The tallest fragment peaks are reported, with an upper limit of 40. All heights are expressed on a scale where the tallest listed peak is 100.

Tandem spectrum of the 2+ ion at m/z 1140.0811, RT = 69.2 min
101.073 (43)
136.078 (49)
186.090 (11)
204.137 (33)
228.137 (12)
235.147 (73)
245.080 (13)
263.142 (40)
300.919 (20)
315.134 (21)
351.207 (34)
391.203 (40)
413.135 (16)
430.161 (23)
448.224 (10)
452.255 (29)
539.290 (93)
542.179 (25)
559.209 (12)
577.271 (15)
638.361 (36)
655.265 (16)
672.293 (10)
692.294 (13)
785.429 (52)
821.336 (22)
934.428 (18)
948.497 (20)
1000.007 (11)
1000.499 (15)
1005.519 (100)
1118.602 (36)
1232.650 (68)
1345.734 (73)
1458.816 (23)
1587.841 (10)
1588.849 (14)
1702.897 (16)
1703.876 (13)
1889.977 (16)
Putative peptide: YVQGEDEILNLGYFVSTFGK (0.99)
Chemical formula: C106H155N23O33; Theoretical neutral mass: 2278.1158 Da; Precursor mass error: +14.0 ppm; Backbone bonds with an ion: 17 of 19; Precursor neutral mass: 2278.148 Da; Order taken from the database: Y1-V2, G19-K20
Ions assigned:
101.073 (43) <imm. Q>
136.078 (49) <imm. Y>
186.090 (11) <int QG>
204.137 (33) <y2+>
228.137 (12) <int VQ>
235.147 (73) <a2+>
245.080 (13) <int ED>
263.142 (40) <b2+>
300.919 (20) <?>
315.134 (21) <int QGE>
351.207 (34) <y3+>
391.203 (40) <b3+>
413.135 (16) <?>
430.161 (23) <int QGED>
448.224 (10) <b4+>
452.255 (29) <y4+>
539.290 (93) <y5+>
542.179 (25) <?>
559.209 (12) <?>
577.271 (15) <b5+>
638.361 (36) <y6+>
655.265 (16) <?>
672.293 (10) <?>
692.294 (13) <b6+>
785.429 (52) <y7+>
821.336 (22) <b7+>
934.428 (18) <b8+>
948.497 (20) <y8+>
1000.007 (11) <y18-H2O++>
1000.499 (15) <y18-NH3++>
1005.519 (100) <y9+>
1118.602 (36) <y10+>
1232.650 (68) <y11+>
1345.734 (73) <y12+>
1458.816 (23) <y13+>
1587.841 (10) <?>
1588.849 (14) <?>
1702.897 (16) <y15+>
1703.876 (13) <?>
1889.977 (16) <?>

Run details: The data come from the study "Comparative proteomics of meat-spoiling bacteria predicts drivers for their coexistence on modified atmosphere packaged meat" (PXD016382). Recorded for this sample: material: bacterial cells; medium: meat simulation medium; time: exponential growth phase. Digestion of the proteins employed trypsin. Tandem mass spectra were obtained on Q Exactive HF-X by means of HCD fragmentation.